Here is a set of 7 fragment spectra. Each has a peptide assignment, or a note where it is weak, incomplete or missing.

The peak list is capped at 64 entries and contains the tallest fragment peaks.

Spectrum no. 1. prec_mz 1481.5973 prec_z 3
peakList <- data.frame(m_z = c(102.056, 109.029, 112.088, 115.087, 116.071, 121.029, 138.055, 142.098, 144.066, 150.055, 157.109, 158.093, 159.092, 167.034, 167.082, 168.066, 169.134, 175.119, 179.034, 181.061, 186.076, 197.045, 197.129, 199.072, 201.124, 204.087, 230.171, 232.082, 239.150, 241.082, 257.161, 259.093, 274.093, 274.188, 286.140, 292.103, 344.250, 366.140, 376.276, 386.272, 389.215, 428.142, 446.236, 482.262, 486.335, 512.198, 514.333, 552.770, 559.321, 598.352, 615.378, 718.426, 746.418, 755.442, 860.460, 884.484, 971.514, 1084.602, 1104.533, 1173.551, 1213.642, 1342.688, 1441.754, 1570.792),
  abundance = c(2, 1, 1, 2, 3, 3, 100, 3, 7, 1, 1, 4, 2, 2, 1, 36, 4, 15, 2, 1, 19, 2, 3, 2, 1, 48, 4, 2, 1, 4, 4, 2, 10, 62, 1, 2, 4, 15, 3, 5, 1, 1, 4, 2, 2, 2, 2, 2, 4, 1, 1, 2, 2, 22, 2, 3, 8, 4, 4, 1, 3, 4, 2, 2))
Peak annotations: {"102.056": "immonium E", "112.088": "immonium R-NH3", "157.109": "y1-H2O", "158.093": "y1-NH3", "159.092": "immonium W", "175.119": "y1", "230.171": "intact tag", "257.161": "y2-NH3", "274.188": "y2", "286.140": "internal-LGD", "386.272": "b1", "389.215": "y3", "446.236": "y4", "482.262": "internal-PVLGD", "486.335": "a3", "514.333": "b3", "552.770": "b8++", "559.321": "y5", "598.352": "b4-NH3", "615.378": "b4", "718.426": "a5", "746.418": "b5", "755.442": "y7", "860.460": "b6", "884.484": "y8", "971.514": "y9", "1084.602": "y10", "1104.533": "b8", "1173.551": "b9-H3PO4", "1213.642": "y11", "1342.688": "y12", "1441.754": "y13", "1570.792": "y14"}
Peptide matches:
  (tmt)-RGATMNEDS(ph)NEEEEES(ph)EN(deam)DWEEVEELSEPVLGDVR as its M+1 isotope 45%
  (tmt)-RGATMNEDS(ph)N(deam)EEEEES(ph)ENDWEEVEELSEPVLGDVR as its M+1 isotope 35%
  (tmt)-RGATMNEDS(ph)NEEEEES(ph)ENDWEEVEELSEPVLGDVR as its M+2 isotope 5%
The 1 Da shift has two readings: isotope or deamidation.
Organism: Homo sapiens

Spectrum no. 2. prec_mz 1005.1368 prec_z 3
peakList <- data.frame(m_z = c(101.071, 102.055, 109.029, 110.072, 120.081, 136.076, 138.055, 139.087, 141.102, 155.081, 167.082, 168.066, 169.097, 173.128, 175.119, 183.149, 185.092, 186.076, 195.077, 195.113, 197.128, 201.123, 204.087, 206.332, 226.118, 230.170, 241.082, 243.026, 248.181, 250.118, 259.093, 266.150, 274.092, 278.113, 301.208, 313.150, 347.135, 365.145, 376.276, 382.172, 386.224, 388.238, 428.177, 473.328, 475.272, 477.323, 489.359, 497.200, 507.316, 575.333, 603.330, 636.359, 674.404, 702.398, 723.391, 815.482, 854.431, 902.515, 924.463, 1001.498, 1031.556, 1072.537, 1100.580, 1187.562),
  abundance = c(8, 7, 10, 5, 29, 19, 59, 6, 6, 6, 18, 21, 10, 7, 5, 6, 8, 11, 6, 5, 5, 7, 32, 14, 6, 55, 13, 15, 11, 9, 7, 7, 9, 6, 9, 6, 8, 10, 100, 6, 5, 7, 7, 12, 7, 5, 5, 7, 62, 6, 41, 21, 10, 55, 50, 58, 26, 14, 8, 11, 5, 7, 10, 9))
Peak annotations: no assignments
Peptide matches: no reliable match

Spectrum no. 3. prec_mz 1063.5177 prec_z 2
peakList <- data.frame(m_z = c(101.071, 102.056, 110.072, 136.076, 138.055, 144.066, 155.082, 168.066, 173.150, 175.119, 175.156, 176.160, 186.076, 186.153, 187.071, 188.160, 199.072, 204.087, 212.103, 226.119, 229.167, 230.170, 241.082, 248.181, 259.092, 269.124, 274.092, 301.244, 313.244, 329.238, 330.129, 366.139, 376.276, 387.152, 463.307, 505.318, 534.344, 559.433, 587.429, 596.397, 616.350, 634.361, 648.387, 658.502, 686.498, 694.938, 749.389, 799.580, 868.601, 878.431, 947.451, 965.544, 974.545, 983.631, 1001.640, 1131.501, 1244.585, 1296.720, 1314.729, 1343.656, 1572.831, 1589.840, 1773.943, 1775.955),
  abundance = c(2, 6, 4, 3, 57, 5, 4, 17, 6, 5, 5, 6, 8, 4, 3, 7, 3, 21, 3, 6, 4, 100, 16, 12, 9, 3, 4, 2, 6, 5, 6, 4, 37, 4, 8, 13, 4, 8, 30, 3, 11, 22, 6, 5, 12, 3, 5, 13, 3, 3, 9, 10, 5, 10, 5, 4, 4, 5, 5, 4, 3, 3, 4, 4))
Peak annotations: {"102.056": "immonium E", "230.170": "intact tag", "376.276": "y1", "505.318": "y2", "559.433": "a1", "587.429": "b1", "616.350": "y3-H2O", "634.361": "y3", "658.502": "a2", "686.498": "b2", "749.389": "y4", "799.580": "b3", "868.601": "b4-H3PO4", "878.431": "y5", "947.451": "y6-H3PO4", "983.631": "b5-H3PO4"}
Peptide matches:
  (tmt)-K(tmt)VLS(ph)DS(ph)EDEEK(tmt) 99%
PTMs: a TMT 6/10/11-plex tag on the N-terminus, a TMT 6/10/11-plex tag on K1, phosphorylation on S4, phosphorylation on S6 and a TMT 6/10/11-plex tag on K11
Error: +0.3 ppm
Bonds covered: 8 of 10
Organism: Homo sapiens

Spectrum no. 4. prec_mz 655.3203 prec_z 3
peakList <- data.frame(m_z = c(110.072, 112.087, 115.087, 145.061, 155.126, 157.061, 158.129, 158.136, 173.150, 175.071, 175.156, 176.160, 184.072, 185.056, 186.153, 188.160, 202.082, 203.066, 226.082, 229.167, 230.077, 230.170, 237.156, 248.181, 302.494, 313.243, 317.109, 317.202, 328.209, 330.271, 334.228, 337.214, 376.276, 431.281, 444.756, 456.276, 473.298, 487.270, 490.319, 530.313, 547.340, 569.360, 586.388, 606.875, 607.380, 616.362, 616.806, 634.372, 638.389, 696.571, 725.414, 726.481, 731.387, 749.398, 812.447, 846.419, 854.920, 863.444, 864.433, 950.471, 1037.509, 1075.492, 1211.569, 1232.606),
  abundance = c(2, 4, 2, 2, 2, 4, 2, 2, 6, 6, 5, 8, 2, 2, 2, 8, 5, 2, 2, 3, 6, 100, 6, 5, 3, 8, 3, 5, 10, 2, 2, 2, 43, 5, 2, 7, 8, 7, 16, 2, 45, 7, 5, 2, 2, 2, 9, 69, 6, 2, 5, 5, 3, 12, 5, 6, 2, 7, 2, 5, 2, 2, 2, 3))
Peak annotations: {"112.087": "immonium R-NH3", "145.061": "internal-SG", "157.061": "internal-SS-H2O", "175.071": "internal-SS", "184.072": "internal-SN-H2O", "185.056": "internal-DS-H2O", "202.082": "internal-SN", "203.066": "internal-DS", "230.077": "internal-ND", "230.170": "intact tag", "237.156": "b2++", "317.109": "internal-SND", "317.202": "b1", "328.209": "b4-H3PO4++", "376.276": "y1", "456.276": "b2-NH3", "473.298": "b2", "490.319": "y2", "530.313": "y3-NH3", "547.340": "y3", "569.360": "b3-NH3", "586.388": "b3", "616.362": "y4-H2O", "616.806": "b10-H3PO4++", "634.372": "y4", "731.387": "y5-H2O", "749.398": "y5", "846.419": "y6-NH3", "863.444": "y6", "864.433": "y6 13C", "950.471": "y7", "1037.509": "y8", "1211.569": "y10", "1232.606": "b10-H3PO4"}
Peptide matches:
  (tmt)-SRLS(ph)SSSSNDSGNK(tmt) 75%
  (tmt)-SRLSS(ph)SSSNDSGNK(tmt) 10%
  (tmt)-SRLSSS(ph)SSNDSGNK(tmt) 10%
These differ only in where the modification sits.
Organism: Homo sapiens

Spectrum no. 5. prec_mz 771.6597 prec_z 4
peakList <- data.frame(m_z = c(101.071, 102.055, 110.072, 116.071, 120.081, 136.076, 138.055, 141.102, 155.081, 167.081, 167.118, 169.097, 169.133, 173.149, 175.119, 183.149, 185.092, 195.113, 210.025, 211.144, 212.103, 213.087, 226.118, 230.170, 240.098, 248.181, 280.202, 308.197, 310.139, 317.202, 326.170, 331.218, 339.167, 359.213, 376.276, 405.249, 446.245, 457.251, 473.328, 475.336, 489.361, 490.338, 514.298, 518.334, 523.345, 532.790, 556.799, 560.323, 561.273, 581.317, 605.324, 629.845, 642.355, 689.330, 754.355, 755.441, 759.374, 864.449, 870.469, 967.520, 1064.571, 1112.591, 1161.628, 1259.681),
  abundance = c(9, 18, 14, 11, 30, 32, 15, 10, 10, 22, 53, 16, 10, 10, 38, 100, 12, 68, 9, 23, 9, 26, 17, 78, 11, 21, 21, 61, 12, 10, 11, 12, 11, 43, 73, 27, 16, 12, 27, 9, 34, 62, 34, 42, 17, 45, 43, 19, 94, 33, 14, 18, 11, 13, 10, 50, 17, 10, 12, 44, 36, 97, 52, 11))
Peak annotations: no assignments
Peptide matches: none found

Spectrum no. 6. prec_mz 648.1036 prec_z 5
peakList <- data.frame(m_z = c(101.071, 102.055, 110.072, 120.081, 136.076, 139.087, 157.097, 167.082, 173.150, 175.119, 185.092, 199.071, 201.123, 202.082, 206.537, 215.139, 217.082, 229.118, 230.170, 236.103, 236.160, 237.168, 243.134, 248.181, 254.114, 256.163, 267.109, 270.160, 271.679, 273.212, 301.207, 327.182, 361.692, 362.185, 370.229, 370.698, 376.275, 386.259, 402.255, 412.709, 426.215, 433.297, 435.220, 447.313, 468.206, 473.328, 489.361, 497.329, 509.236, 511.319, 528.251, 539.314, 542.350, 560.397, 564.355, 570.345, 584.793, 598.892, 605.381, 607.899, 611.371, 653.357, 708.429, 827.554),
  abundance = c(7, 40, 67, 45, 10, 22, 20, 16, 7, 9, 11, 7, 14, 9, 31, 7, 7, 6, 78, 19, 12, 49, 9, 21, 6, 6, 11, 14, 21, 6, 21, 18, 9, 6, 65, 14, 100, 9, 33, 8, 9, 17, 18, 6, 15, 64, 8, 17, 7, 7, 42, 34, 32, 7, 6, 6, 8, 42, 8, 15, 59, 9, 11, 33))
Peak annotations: no assignments
Peptide matches: none found

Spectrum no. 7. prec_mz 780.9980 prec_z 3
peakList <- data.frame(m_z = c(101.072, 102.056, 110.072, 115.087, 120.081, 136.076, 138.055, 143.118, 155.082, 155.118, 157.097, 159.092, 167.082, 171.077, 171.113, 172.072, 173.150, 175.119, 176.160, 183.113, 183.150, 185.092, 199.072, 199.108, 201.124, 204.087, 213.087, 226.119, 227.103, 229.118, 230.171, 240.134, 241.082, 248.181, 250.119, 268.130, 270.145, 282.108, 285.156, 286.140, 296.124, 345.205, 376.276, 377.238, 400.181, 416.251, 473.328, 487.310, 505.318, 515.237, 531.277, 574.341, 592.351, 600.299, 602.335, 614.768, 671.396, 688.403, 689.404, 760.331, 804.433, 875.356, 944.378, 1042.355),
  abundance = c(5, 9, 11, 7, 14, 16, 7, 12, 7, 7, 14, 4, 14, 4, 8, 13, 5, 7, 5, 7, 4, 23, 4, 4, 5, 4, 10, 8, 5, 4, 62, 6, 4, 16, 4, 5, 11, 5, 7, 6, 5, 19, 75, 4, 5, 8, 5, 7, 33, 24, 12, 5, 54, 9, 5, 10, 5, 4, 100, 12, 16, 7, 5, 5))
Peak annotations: {"102.056": "immonium E", "143.118": "internal-GL-CO", "157.097": "internal-PS-CO", "159.092": "immonium W", "167.082": "internal-PS-H2O", "171.113": "internal-GL", "172.072": "internal-NG", "185.092": "internal-PS", "201.124": "internal-LD-CO", "213.087": "internal-DP", "229.118": "internal-LD", "230.171": "intact tag", "285.156": "internal-LNG", "286.140": "internal-GLD", "345.205": "y4++", "376.276": "y1", "400.181": "internal-NGLD", "416.251": "b1", "487.310": "y2-H2O", "505.318": "y2", "531.277": "b2", "574.341": "y3-H2O", "592.351": "y3", "600.299": "b3-H3PO4", "671.396": "y4-H2O", "689.404": "y4", "760.331": "b4-H3PO4", "804.433": "y5", "875.356": "b5-H3PO4", "1042.355": "b6-H3PO4"}
Peptide matches:
  (tmt)-WDS(ph)C(cam)DS(ph)LNGLDPSEK(tmt) 99%
PTMs: a TMT 6/10/11-plex tag on the N-terminus, phosphorylation on S3, carbamidomethylation on C4, phosphorylation on S6 and a TMT 6/10/11-plex tag on K15
Error: -2.8 ppm
Bonds covered: 7 of 14
Organism: Homo sapiens

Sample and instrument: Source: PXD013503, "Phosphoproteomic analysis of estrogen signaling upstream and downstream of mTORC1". Biological source: Homo sapiens. The study examines how estrogen signaling in breast cancer cells acts upstream and downstream of mTORC1 by comparing phosphoproteomes of cells treated with estrogen alone or with estrogen plus the mTOR inhibitor rapamycin. The samples were TMT-labelled and pooled, and each run holds all conditions mixed. Which instrument? Q Exactive.